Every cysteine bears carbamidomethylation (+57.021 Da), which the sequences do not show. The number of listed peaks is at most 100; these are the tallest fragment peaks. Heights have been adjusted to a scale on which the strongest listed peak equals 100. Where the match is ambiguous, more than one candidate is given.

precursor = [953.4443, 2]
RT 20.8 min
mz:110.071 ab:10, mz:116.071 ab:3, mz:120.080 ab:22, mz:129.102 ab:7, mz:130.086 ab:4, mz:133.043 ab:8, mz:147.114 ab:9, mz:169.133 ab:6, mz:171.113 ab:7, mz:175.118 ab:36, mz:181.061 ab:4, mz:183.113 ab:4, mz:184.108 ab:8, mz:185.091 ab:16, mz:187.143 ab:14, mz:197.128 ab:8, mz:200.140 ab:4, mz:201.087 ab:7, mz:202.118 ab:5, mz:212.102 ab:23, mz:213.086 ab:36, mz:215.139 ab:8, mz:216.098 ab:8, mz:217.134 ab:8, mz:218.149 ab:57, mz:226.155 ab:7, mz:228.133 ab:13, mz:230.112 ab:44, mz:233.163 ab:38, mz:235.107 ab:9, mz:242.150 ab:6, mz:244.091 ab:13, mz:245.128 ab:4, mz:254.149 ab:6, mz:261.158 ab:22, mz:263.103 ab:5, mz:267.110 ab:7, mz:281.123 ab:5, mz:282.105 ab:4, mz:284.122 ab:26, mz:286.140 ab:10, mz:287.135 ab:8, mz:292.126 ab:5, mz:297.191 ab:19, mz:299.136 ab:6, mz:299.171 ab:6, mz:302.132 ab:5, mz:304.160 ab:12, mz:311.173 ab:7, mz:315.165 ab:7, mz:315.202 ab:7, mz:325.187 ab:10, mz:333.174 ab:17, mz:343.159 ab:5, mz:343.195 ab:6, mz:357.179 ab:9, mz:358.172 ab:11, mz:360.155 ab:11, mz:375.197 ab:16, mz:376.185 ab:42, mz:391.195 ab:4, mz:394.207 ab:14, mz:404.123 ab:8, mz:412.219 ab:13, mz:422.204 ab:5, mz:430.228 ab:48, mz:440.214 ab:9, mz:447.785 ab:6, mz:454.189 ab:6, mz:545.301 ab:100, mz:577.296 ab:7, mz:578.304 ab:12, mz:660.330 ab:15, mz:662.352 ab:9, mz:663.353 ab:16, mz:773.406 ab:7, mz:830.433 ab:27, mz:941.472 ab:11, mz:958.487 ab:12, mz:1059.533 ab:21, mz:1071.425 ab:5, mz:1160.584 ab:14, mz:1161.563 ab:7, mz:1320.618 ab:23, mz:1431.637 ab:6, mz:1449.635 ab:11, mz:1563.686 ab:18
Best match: AGTLNECTTQGLDGLAER (99%)
Modifications: only the fixed ones
Elemental formula: C76H128N24O31S
Error: -8.3 ppm
Cleavages seen: 14 of 17
Observed mass: 1904.874 Da
Labelled peaks:
| m/z | ion |
|---|---|
| 133.043 | imm(C(cam)) |
| 175.118 | y1 |
| 202.118 | a3 |
| 212.102 | b3-H2O |
| 230.112 | b3 |
| 242.150 | internal GLA |
| 286.140 | internal GLD |
| 287.135 | y2-NH3 |
| 299.171 | internal QGL |
| 304.160 | y2 |
| 315.202 | a4 |
| 325.187 | b4-H2O |
| 343.159 | internal GLDG |
| 343.195 | b4 |
| 358.172 | y3-NH3 |
| 375.197 | y3 |
| 404.123 | internal NEC |
| 440.214 | b5-NH3 |
| 545.301 | y5 |
| 660.330 | y6 |
| 773.406 | y7 |
| 830.433 | y8 |
| 941.472 | y9-NH3 |
| 958.487 | y9 |
| 1059.533 | y10 |
| 1160.584 | y11 |
| 1320.618 | y12 |
| 1431.637 | y13-H2O |
| 1449.635 | y13 |
| 1563.686 | y14 |

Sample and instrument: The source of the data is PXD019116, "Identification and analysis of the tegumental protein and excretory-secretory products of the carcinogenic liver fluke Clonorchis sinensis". The study's record names Rattus norvegicus and Clonorchis sinensis. The digesting enzyme was trypsin. Mass spectrometer: LTQ Orbitrap Elite.